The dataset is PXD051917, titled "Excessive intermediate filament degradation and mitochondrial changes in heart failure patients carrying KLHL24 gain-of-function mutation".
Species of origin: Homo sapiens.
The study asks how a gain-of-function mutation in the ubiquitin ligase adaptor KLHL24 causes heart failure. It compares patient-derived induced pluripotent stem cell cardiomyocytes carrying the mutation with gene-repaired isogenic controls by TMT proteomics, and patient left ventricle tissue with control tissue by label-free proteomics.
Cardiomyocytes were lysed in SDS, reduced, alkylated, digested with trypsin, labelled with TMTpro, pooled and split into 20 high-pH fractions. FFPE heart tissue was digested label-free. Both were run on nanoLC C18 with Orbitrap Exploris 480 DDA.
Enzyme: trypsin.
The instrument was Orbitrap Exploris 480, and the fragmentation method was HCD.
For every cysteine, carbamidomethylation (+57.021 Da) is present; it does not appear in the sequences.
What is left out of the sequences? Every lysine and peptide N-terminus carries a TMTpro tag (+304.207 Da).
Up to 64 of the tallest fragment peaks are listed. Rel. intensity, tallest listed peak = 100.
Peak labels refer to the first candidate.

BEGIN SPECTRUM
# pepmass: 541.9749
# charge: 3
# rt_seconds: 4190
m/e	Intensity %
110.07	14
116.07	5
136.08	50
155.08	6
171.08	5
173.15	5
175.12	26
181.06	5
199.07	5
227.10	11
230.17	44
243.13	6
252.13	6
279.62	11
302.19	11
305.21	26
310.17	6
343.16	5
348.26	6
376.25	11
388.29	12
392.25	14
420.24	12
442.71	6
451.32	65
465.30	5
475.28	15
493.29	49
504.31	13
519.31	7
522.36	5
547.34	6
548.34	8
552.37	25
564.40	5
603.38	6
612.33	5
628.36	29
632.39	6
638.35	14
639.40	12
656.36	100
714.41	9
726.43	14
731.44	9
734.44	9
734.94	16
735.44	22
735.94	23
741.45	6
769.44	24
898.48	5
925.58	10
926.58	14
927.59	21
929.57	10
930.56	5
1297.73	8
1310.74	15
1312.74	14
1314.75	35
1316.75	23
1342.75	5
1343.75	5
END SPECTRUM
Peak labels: 136.08 = imm Y, 243.13 = internal-IE, 305.21 = whole tag, 392.25 = b1, 451.32 = y1, 465.30 = a2, 475.28 = b2-H2O, 493.29 = b2, 552.37 = y2, 628.36 = a3, 638.35 = b3-H2O, 639.40 = y3, 656.36 = b3, 726.43 = y4, 741.45 = a4, 769.44 = b4, 898.48 = b5
Proposed peptides:
1. STYIESSTK	99%
Modifications: only the fixed ones; Formula: C59[13C]14H120N12[15N]4O24; Calculated monoisotopic mass: 1622.9012 Da; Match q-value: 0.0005; Protein: Putative lipid scramblase CLPTM1 (CLPTM1, O96005); Protein positions: 461-469; Taxon: Homo sapiens; Observed mass: 1622.903 Da; Residues the ladder does not order: none